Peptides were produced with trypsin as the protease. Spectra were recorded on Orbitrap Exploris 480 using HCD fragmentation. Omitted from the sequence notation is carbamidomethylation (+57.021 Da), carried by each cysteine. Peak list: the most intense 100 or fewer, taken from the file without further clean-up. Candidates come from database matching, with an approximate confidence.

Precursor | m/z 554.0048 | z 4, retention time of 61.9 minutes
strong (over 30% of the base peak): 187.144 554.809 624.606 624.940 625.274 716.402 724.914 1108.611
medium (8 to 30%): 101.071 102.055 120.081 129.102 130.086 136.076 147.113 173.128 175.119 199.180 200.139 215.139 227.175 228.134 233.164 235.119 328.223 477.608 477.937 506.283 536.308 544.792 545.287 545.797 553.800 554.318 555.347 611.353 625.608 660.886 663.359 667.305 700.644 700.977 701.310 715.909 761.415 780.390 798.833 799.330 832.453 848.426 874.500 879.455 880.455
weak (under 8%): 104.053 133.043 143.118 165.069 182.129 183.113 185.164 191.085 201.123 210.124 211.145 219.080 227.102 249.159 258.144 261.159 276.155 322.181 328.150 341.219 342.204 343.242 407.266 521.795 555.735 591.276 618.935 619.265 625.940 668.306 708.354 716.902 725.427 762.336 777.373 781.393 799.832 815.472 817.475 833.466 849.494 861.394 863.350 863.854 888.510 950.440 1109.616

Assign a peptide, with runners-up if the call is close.
* ILDPRDTYECACKWEEK, probability 99%

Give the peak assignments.
102.055 (imm E), 129.102 (y1-18), 130.086 (y1-17), 133.043 (imm C(cam)), 136.076 (imm Y), 147.113 (y1), 199.180 (a2), 227.175 (b2), 258.144 (y2-18), 276.155 (y2), 342.204 (b3), 555.735 (y8(2+)), 591.276 (y4), 624.606 (y14(3+)), 624.940 (y14(3+) M+1), 625.274 (y14(3+) M+2), 625.608 (y14(3+) M+3), 700.644 (y16(3+)), 700.977 (y16(3+) M+1), 701.310 (y16(3+) M+2), 762.336 (PRDTYE internal), 861.394 (y6-18), 950.440 (y7)
Probably co-isolated: TIQVIPHITDEIKR/3 at m/z 554.99, with 175.119 (y1), 215.139 (b2), 555.347 (b5), 761.415 (y6), 874.500 (y7), 1108.611 (y9)